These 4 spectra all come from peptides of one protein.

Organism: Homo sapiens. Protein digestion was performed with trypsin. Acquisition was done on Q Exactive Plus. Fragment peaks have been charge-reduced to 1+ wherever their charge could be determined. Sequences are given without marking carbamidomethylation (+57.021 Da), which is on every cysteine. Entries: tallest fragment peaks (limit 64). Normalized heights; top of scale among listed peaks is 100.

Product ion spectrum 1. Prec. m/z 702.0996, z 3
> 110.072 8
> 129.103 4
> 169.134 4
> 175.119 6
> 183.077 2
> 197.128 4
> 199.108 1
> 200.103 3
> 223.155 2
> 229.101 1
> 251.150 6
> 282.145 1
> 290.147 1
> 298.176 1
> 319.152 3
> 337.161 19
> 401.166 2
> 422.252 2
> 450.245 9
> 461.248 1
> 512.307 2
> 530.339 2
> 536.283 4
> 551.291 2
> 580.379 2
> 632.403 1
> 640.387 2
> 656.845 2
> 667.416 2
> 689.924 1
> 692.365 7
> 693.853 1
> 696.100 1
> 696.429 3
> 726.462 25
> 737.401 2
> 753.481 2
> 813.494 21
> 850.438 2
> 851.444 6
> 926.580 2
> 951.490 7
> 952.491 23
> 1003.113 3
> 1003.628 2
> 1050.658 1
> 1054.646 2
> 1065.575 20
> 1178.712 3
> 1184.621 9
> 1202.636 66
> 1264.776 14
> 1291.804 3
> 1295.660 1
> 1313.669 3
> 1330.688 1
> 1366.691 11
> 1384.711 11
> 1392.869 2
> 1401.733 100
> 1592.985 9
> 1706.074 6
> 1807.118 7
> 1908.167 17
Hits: {"VPTTLSIKPLGAISPVLNRK": 0.99}
Ion assignments: y(6) at 726.46; y(7) at 813.49; y(18) at 1908.17; y(12) at 1264.78; y(15) at 1592.99; y(17) at 1807.12; y(16) at 1706.07; b(2) at 197.13; a(2) at 169.13; y(1)-H2O at 129.10; b(12) at 1178.71; precursor-NH3+++ at 696.43; y(19)++ at 1003.11; b(13) at 1291.80; y(13) at 1392.87; y(8) at 926.58; y(10) at 1054.65; y(14)++ at 753.48; b(5) at 512.31; y(4) at 530.34; b(3) at 298.18; b(14)++ at 689.92; b(10) at 1050.66; precursor-H2O+++ at 696.10

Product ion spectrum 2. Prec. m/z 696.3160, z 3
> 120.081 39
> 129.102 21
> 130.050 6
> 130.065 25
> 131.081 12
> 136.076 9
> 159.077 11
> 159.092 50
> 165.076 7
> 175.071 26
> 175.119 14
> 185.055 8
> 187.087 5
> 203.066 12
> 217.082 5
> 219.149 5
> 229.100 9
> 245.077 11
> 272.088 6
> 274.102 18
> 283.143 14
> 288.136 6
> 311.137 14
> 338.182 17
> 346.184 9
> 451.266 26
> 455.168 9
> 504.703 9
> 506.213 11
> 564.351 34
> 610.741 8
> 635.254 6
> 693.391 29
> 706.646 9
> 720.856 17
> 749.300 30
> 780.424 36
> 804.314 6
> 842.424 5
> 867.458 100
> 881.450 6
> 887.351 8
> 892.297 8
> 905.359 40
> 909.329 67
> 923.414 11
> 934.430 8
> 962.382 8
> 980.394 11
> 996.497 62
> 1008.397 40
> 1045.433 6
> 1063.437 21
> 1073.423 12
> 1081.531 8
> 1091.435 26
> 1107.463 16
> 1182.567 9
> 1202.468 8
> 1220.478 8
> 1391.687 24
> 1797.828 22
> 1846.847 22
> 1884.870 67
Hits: {"DSSDDRQTWESSEILYR": 0.99}
Ion assignments: y(7) at 867.46; y(15) at 1884.87; y(8) at 996.50; W immonium at 159.09; b(8) at 905.36; y(6) at 780.42; y(4) at 564.35; y(5) at 693.39; y(3) at 451.27; b(9) at 1091.44; a(2) at 175.07; y(14) at 1797.83; a(9) at 1063.44; y(2) at 338.18; y(1) at 175.12; b(2) at 203.07; b(9)-H2O at 1073.42; Y immonium at 136.08; y(9) at 1182.57; b(10) at 1220.48; y(15)-NH3++ at 934.43; b(8)-H2O at 887.35; b(10)++ at 610.74; b(10)-H2O at 1202.47; b(2)-H2O at 185.06; b(7) at 804.31; internal TW at 288.14; b(3)-H2O at 272.09; internal ES at 217.08

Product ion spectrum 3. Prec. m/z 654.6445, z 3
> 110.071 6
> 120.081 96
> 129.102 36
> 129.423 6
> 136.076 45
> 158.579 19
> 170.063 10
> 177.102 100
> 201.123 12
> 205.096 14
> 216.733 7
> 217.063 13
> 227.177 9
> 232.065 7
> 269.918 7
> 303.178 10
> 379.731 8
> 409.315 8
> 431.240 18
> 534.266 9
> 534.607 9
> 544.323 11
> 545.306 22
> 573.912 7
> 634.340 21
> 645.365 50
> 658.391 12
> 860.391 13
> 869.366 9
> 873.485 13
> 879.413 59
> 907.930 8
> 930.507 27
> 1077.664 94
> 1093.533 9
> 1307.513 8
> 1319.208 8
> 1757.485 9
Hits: {"GFNDKFCYGDITIHFK": 0.99}
Ion assignments: a(2) at 177.10; F immonium at 120.08; y(14)++ at 879.41; y(5) at 645.37; Y immonium at 136.08; y(1)-H2O at 129.10; y(8) at 930.51; y(3) at 431.24; b(2) at 205.10; y(7) at 873.49; y(4) at 544.32; b(7) at 869.37; y(6)++ at 379.73; H immonium at 110.07

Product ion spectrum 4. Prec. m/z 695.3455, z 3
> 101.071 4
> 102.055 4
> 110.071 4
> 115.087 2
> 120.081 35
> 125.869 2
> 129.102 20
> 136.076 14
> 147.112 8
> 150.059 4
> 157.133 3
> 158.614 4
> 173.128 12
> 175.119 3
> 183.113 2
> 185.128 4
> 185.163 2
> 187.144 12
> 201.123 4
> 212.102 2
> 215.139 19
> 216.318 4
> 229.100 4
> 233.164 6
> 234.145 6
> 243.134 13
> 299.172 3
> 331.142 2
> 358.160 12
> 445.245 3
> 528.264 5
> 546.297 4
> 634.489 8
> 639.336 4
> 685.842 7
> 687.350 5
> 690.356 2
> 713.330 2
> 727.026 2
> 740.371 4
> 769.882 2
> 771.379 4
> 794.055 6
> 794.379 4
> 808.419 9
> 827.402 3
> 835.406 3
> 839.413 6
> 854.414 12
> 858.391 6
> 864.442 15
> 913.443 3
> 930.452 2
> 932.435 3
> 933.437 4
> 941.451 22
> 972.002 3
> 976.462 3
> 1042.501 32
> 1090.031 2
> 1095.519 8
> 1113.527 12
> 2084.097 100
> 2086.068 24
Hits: {"LEDVALGCLATSNTEYLSK": 0.99}
Ion assignments: y(9) at 1042.50; y(8) at 941.45; y(1)-H2O at 129.10; a(2) at 215.14; Y immonium at 136.08; b(2) at 243.13; y(7) at 854.41; b(3) at 358.16; y(10) at 1113.53; y(1) at 147.11; y(10)-H2O at 1095.52; b(8) at 858.39; y(2) at 234.15; b(5) at 528.26; E immonium at 102.06; y(5) at 639.34; y(6) at 740.37; internal LGC at 331.14; y(14)-H2O++ at 769.88; y(13)-H2O++ at 713.33

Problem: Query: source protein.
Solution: PDZ domain-containing protein 8 (PDZD8, Q8NEN9).

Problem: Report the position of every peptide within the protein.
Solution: VPTTLSIKPLGAISPVLNRK (525-544), DSSDDRQTWESSEILYR (671-687), LEDVALGCLATSNTEYLSK (736-754), GFNDKFCYGDITIHFK (779-794).

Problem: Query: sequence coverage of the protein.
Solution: The sequence coverage is 72 of 1154 residues, equal to 6%.